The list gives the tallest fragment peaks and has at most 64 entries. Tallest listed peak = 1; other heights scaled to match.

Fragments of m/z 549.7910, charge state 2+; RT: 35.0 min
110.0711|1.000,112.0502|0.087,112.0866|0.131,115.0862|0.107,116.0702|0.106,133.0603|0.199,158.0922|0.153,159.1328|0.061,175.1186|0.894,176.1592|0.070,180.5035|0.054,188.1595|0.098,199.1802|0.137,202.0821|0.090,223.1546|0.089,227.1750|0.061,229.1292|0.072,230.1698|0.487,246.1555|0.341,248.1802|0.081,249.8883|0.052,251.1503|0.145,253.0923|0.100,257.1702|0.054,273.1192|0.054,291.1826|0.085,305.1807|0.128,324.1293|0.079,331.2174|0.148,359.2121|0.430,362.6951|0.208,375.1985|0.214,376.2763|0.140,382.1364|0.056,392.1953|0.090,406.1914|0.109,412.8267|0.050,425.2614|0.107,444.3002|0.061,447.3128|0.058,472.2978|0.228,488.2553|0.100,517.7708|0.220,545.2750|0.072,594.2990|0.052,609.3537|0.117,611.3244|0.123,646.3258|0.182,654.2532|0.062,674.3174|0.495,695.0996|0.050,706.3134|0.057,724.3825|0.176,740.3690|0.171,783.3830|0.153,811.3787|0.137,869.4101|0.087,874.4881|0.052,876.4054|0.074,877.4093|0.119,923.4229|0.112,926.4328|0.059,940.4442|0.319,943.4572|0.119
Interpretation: (+229.16)-EEGEHIR - near certain, 98%
Theoretical neutral mass: 1097.5668 Da | Precursor error: +0.6 ppm | Explained intensity: 50% | Bonds covered: 6 of 6 | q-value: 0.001 | From protein: Nuclear pore complex protein Nup88 (NUP88, Q99567) | Neutral mass: 1097.567 Da | Stretches of unproven order: none
Ions assigned:
110.0711|1.000 (imm(H)),112.0502|0.087 (?),112.0866|0.131 (imm(R-NH3)),115.0862|0.107 (?),116.0702|0.106 (?),133.0603|0.199 (?),158.0922|0.153 (y1-NH3+),159.1328|0.061 (?),175.1186|0.894 (y1+),176.1592|0.070 (?),180.5035|0.054 (?),188.1595|0.098 (?),199.1802|0.137 (?),202.0821|0.090 (?),223.1546|0.089 (?),227.1750|0.061 (?),229.1292|0.072 (?),230.1698|0.487 (cleaved tag),246.1555|0.341 (?),248.1802|0.081 (?),249.8883|0.052 (?),251.1503|0.145 (?),253.0923|0.100 (?),257.1702|0.054 (?),273.1192|0.054 (?),291.1826|0.085 (?),305.1807|0.128 (?),324.1293|0.079 (internal GEH),331.2174|0.148 (a1+),359.2121|0.430 (b1+),362.6951|0.208 (?),375.1985|0.214 (?),376.2763|0.140 (?),382.1364|0.056 (?),392.1953|0.090 (?),406.1914|0.109 (b5++),412.8267|0.050 (?),425.2614|0.107 (y3+),444.3002|0.061 (?),447.3128|0.058 (?),472.2978|0.228 (?),488.2553|0.100 (b2+),517.7708|0.220 (?),545.2750|0.072 (b3+),594.2990|0.052 (y5-NH3+),609.3537|0.117 (?),611.3244|0.123 (y5+),646.3258|0.182 (a4+),654.2532|0.062 (?),674.3174|0.495 (b4+),695.0996|0.050 (?),706.3134|0.057 (?),724.3825|0.176 (?),740.3690|0.171 (y6+),783.3830|0.153 (a5+),811.3787|0.137 (b5+),869.4101|0.087 (?),874.4881|0.052 (?),876.4054|0.074 (?),877.4093|0.119 (?),923.4229|0.112 (?),926.4328|0.059 (?),940.4442|0.319 (?),943.4572|0.119 (?)

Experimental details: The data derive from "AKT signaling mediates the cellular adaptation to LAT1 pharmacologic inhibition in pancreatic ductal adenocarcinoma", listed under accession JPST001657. The sample was obtained from Homo sapiens. The protease used was trypsin. Mass spectrometer: Q Exactive.